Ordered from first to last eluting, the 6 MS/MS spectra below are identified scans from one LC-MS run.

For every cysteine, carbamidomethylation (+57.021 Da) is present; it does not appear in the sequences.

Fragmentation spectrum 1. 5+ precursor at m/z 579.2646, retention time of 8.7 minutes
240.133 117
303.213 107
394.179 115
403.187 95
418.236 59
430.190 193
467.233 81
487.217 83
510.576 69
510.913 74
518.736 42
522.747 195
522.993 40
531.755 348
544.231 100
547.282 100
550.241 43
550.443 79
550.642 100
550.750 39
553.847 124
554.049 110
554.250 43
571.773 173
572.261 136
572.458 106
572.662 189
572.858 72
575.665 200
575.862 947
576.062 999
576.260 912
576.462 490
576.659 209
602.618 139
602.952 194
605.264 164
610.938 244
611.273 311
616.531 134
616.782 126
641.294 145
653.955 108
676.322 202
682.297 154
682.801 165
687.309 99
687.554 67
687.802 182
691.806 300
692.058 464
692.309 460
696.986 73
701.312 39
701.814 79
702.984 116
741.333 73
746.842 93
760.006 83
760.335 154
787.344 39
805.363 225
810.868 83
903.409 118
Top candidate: KGEDGKGNGEDGKEKGEDEKEEEDRK
Est. probability: 99%
Identified fragments: y2 = 303.213, y6-H2O 2+ = 394.179, y6 2+ = 403.187, y3 = 418.236, b4 = 430.190, y7 2+ = 467.233, b5 = 487.217, b15 3+ = 510.576, b15 3+ M+1 = 510.913, y8-H2O 2+ = 522.747, y8 2+ = 531.755, b11 2+ = 544.231, y4 = 547.282, parent-H2O 5+ = 575.665, parent-NH3 5+ = 575.862, parent-NH3 5+ M+1 = 576.062, parent-NH3 5+ M+2 = 576.260, parent-NH3 5+ M+3 = 576.462, y15 3+ = 602.618, y15 3+ M+1 = 602.952, b18 3+ = 610.938, b18 3+ M+1 = 611.273, b19 3+ = 653.955, y5 = 676.322, y11 2+ = 682.297, y11 2+ M+1 = 682.801, b14-H2O 2+ = 692.309, b14 2+ = 701.312, y18 3+ = 702.984, y20 3+ = 760.006, y20 3+ M+1 = 760.335, y6 = 805.363, y13 2+ = 810.868

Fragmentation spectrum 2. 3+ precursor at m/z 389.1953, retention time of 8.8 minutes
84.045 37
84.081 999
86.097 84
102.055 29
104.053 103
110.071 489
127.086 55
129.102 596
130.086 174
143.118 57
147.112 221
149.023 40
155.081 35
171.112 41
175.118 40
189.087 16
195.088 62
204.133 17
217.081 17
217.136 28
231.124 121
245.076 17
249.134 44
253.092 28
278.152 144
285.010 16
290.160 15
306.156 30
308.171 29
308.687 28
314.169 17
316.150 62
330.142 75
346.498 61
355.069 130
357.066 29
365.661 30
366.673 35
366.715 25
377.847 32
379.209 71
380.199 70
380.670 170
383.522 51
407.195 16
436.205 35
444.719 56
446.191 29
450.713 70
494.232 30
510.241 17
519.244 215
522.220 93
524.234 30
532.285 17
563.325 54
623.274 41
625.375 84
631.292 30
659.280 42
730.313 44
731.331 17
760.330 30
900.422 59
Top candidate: KHGLAHDEMK
Est. probability: 99%
Identified fragments: immonium E-H2O = 84.045, immonium K-NH3 = 84.081, immonium L/I = 86.097, immonium E = 102.055, immonium M = 104.053, immonium H = 110.071, y1-H2O = 129.102, y1-NH3 = 130.086, y1 = 147.112, b2-NH3 = 249.134, y2 = 278.152, b3-NH3 = 306.156, internal HGL = 308.171, b6-NH3 2+ = 314.169, y5 2+ = 330.142, y9 3+ = 346.498, y6 2+ = 365.661, internal HGLA = 379.209, b7 2+ = 380.199, parent-NH3 3+ = 383.522, y3 = 407.195, b8-NH3 2+ = 436.205, b8 2+ = 444.719, y8 2+ = 450.713, b9 2+ = 510.241, y9 2+ = 519.244, y4 = 522.220, y5 = 659.280, y6 = 730.313, y8 = 900.422

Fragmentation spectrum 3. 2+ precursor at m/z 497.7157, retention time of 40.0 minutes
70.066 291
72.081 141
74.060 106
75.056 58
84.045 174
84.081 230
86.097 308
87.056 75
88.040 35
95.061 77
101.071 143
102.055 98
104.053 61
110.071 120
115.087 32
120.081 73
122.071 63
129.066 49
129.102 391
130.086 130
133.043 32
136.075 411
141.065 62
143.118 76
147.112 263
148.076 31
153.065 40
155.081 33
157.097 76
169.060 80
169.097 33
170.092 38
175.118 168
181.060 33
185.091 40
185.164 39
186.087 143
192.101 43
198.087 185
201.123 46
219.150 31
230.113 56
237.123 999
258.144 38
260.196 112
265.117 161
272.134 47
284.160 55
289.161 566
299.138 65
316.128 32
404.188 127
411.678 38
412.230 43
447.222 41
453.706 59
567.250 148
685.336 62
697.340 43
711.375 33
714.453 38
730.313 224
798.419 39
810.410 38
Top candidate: TYYYN[Deamidated]NR
Est. probability: 99%
Identified fragments: a1 = 74.060, immonium N = 87.056, immonium Y = 136.075, y1 = 175.118, a2 = 237.123, b2 = 265.117, y2-NH3 = 272.134, y2 = 289.161, y3 = 404.188, y4 = 567.250, y5 = 730.313

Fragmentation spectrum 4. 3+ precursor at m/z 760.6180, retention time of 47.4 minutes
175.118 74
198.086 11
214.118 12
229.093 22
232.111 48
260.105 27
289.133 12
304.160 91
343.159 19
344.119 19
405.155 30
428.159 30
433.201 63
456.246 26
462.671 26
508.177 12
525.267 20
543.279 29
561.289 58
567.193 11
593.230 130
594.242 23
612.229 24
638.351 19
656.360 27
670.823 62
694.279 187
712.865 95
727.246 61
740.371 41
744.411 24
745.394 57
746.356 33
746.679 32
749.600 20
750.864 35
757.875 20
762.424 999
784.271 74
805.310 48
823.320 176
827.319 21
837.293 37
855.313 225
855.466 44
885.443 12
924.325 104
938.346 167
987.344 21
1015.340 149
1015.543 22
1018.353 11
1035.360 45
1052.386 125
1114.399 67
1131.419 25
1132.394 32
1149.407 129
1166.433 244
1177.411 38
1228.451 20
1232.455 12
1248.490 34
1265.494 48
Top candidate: KCCYDGACVNNDETCEQ[Deamidated]R
Est. probability: 99%
Identified fragments: y1 = 175.118, internal VN = 214.118, internal NN = 229.093, internal CV-CO = 232.111, internal CV = 260.105, b2 = 289.133, y2 = 304.160, internal NND = 344.119, b7 2+ = 428.159, y3 = 433.201, b8 2+ = 508.177, y4 = 593.230, b4 = 612.229, y5 = 694.279, b5 = 727.246, b6 = 784.271, y6-H2O = 805.310, y6 = 823.320, a7 = 827.319, b7-H2O = 837.293, b7 = 855.313, b15 2+ = 924.325, y7 = 938.346, y16-H2O 2+ = 987.344, b8 = 1015.340, y8-NH3 = 1035.360, y8 = 1052.386, b9 = 1114.399, y9-NH3 = 1149.407, y9 = 1166.433, b10 = 1228.451, y10-NH3 = 1248.490, y10 = 1265.494

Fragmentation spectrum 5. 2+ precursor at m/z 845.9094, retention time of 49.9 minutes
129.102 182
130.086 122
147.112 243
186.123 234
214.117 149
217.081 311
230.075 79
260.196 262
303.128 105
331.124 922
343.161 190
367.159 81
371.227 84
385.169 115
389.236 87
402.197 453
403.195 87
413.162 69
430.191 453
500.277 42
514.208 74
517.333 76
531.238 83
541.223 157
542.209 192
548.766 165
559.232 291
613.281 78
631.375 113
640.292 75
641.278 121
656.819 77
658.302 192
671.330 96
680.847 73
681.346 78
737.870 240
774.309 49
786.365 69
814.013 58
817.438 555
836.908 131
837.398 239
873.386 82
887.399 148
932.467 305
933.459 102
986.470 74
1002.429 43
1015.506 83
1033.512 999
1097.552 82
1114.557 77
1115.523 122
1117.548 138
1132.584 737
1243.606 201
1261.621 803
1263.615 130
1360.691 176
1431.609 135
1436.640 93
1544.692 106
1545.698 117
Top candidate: TDNVEVTDGENKEIK
Est. probability: 99%
Identified fragments: y1-H2O = 129.102, y1-NH3 = 130.086, y1 = 147.112, internal NV-CO = 186.123, internal NV = 214.117, b2 = 217.081, internal DN = 230.075, y2 = 260.196, a3 = 303.128, b3 = 331.124, internal NVE = 343.161, y3-H2O = 371.227, y3 = 389.236, a4 = 402.197, b4-NH3 = 413.162, b4 = 430.191, y4 = 517.333, a5 = 531.238, b5-H2O = 541.223, b5-NH3 = 542.209, b5 = 559.232, y5 = 631.375, b6-H2O = 640.292, b6-NH3 = 641.278, b6 = 658.302, y12 2+ = 680.847, y12 2+ M+1 = 681.346, y13 2+ = 737.870, y7 = 817.438, parent-H2O 2+ = 836.908, parent-NH3 2+ = 837.398, y8 = 932.467, y9-H2O = 1015.506, y9 = 1033.512, y10 = 1132.584, y11-H2O = 1243.606, y11 = 1261.621, y12 = 1360.691, b13 = 1431.609, b14 = 1544.692, b14 M+1 = 1545.698

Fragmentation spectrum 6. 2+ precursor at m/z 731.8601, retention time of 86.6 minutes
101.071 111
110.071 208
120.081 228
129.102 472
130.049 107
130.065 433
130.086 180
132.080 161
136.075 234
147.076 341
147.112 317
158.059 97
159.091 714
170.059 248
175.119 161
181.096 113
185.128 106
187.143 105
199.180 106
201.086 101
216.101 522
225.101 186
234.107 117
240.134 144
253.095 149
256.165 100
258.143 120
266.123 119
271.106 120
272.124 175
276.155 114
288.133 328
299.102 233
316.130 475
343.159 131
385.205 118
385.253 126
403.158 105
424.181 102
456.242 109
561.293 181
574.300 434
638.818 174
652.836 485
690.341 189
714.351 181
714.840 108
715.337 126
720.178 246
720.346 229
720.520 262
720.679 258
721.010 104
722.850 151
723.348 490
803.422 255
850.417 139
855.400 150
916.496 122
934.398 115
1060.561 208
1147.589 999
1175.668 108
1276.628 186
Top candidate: WESGSLLEREEK
Est. probability: 99%
Identified fragments: y1-H2O = 129.102, y1-NH3 = 130.086, y1 = 147.112, immonium W = 159.091, y2-H2O = 258.143, y2 = 276.155, a2 = 288.133, b2 = 316.130, b3 = 403.158, y4 = 561.293, y10 2+ = 574.300, y11 2+ = 638.818, y5 = 690.341, parent-H2O 2+ = 722.850, parent-NH3 2+ = 723.348, y6 = 803.422, y7 = 916.496, y9 = 1060.561, y10 = 1147.589, y11 = 1276.628

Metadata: This sample is of Homo sapiens origin. Experimental condition: strain: K562; treatment: none (nuclear proteome); extract: nuclear extract, FASP digest; method: label-free, UPS2 spike-in. Digested with trypsin. Frag. method: HCD.